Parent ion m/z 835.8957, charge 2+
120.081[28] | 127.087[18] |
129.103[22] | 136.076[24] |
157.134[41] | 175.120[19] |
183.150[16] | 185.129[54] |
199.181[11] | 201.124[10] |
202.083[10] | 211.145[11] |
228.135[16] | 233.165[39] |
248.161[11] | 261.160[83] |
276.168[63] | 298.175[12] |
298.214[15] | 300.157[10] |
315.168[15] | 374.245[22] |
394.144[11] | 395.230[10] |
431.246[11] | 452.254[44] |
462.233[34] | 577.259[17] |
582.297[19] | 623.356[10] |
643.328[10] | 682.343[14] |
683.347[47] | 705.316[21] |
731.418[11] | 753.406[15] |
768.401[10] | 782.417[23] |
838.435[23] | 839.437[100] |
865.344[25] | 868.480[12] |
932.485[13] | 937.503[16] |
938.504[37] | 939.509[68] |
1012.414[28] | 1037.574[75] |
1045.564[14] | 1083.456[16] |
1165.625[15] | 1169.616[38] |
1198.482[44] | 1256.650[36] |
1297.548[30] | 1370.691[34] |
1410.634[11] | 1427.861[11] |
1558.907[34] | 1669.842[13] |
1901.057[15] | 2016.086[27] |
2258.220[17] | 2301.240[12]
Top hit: LFIVDAFC[+57.0215]GAN[+0.9840]ADTR, 99%
Modifications: carbamidomethylation on C8 and deamidation on N11; Chemical formula: C73H111N19O24S; Mass error: -0.1 ppm; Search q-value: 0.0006; Precursor neutral mass: 1669.777 Da
Peak identities:
175.120: y1
276.168: y2
462.233: y4
577.259: y5
705.316: y7
865.344: y8
1012.414: y9
1083.456: y10
1198.482: y11
1297.548: y12
1410.634: y13
261.160: b2
374.245: b3
233.165: a2
120.081: immonium F

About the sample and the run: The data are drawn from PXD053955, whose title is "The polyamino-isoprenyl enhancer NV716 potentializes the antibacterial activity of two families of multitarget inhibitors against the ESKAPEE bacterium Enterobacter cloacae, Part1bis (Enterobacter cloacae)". Species of origin: Enterobacter cloacae. Recorded for this sample: strain: ATCC 23355; material: cell lysate; extract: streptavidin enrichment of click-labelled proteins. Digest: trypsin. Note that the instrument was Q Exactive Plus. The software merged each recognised isotope cluster into one peak at charge 1.